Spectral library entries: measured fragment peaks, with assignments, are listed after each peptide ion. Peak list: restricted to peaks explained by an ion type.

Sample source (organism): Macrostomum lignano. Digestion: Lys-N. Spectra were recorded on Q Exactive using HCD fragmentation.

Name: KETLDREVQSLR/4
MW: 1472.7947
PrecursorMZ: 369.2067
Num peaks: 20
101.072 29 Imm-Q
102.056 13 Imm-E
112.088 13 Imm-R-NH3
158.093 21 y1-NH3
173.129 37 int(SL-CO)
175.119 87 y1
201.124 17 int(SL)
240.135 21 b2-H2O
258.145 25 b2
288.203 30 y2
359.193 30 b3
372.207 10 b6(2+)
375.236 100 y3
428.214 12 b7-NH3(2+)
435.744 19 y7-NH3(2+)
436.727 25 b7(2+)
486.267 57 b8(2+)
493.258 43 y8-NH3(2+)
714.380 10 y6-NH3
731.406 11 y6
Estimated probability: 99%

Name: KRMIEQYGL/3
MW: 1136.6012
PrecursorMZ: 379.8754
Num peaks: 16
101.072 10 Imm-Q
102.056 10 Imm-E
104.053 5 Imm-M
132.102 35 y1
136.076 100 Imm-Y
189.124 12 y2
240.098 6 int(EQ-H2O)
258.109 3 int(EQ)
329.689 4 b5(2+)
384.713 5 b6-H2O(2+)
385.205 11 b6-NH3(2+)
393.719 10 b6(2+)
630.374 16 a5
640.361 5 b5-H2O
658.374 6 b5
786.430 6 b6
Estimated probability: 99%

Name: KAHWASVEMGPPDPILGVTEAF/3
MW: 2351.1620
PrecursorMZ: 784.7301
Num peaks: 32
102.056 23 Imm-E
104.054 7 Imm-M
120.081 87 Imm-F
127.087 6 int(GP-CO)
155.082 10 int(GP)
166.087 100 y1
183.113 6 b2-NH3
183.150 17 int(PI-CO)
185.092 7 int(PD-CO)
203.103 9 int(TE-CO)
211.145 11 int(PI)
213.087 11 int(PD)
231.098 29 int(TE)
237.124 37 y2
302.135 11 int(TEA)
310.140 28 int(PPD)
324.229 6 int(PIL)
367.162 14 int(GPPD)
381.250 6 int(PILG)
520.277 7 int(PPDPI)
549.264 7 b10(2+)
703.831 20 b13(2+)
752.356 15 b14(2+)
780.417 7 b7
808.900 21 b15(2+)
865.442 10 b16(2+)
893.952 16 b17(2+)
909.458 9 b8
943.486 6 b18(2+)
1040.500 10 b9
1097.521 16 b10
1406.652 7 b13
Estimated probability: 99%